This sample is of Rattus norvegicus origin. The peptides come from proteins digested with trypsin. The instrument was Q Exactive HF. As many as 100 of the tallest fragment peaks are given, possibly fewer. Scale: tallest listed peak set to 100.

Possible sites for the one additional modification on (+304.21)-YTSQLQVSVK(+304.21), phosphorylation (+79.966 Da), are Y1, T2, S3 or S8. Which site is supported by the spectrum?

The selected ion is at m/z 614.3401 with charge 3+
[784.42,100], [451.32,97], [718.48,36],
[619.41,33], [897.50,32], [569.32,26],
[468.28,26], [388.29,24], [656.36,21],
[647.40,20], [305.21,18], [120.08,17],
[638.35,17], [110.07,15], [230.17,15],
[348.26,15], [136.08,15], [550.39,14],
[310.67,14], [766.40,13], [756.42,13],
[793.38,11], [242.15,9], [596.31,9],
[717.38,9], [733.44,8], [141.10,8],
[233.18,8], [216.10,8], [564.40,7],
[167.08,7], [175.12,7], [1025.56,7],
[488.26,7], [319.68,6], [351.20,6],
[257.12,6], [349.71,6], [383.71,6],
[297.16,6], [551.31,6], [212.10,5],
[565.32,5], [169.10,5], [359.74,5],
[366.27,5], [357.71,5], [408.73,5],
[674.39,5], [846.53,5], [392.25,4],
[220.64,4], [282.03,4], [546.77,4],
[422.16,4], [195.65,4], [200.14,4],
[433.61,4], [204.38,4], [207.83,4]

With the modification at S8, the peptide reads (+304.21)-YTSQLQVS(+79.97)VK(+304.21). b3+ at 656.36, b4+ at 784.42 and b5+ at 897.50 can be explained by S8 but not by S3. S8, not T2, is consistent with b2+ at 569.32, b4+ at 784.42 and b5+ at 897.50. S8 fits b2+ at 569.32, b4+ at 784.42 and b5+ at 897.50; the alternative, Y1, fails to.

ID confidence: 0.99
Ion assignments:
136.08  immonium Y
216.10  SQ internal
242.15  QL internal
305.21  cleaved tag
359.74  y4-H3PO4++
408.73  y4++
451.32  y1+
468.28  b1+
550.39  y2+
551.31  b2-H2O+
569.32  b2+
619.41  y3-H3PO4+
638.35  b3-H2O+
656.36  b3+
717.38  y3+
718.48  y4-H3PO4+
756.42  a4+
766.40  b4-H2O+
784.42  b4+
846.53  y5-H3PO4+
897.50  b5+
1025.56  b6+